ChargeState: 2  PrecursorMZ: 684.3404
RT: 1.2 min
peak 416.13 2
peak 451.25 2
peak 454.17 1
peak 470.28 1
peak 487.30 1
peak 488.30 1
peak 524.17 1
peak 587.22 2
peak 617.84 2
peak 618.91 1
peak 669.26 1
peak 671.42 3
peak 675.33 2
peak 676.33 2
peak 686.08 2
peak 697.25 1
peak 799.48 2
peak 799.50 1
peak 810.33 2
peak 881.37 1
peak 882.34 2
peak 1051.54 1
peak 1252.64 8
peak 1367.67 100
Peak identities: 487.30 [y(4)], 671.42 [y(6) +IA], 799.48 [y(7) +Q], 1051.54 [y(9) +DH], 1252.64 [y(12) +GGS], 697.25 [b(7)], 810.33 [b(8) +I], 881.37 [b(9) +A], 470.28 [y(4)-NH3], 675.33 [prec-H2O²⁺], 1367.67 [prec]
Proposed peptide: N(+0.98)GGSDHQIAPSKR (confidence 98%)
Modifications: deamidation on N1; Molecular formula: C55H90N20O21; Theoretical neutral mass: 1366.6589 Da

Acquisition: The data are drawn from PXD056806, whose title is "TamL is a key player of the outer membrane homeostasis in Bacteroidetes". Sample species: Flavobacterium johnsoniae. The sample: medium: CYE medium. Proteolysis was carried out with trypsin. Measurements were performed with timsTOF Pro as the instrument.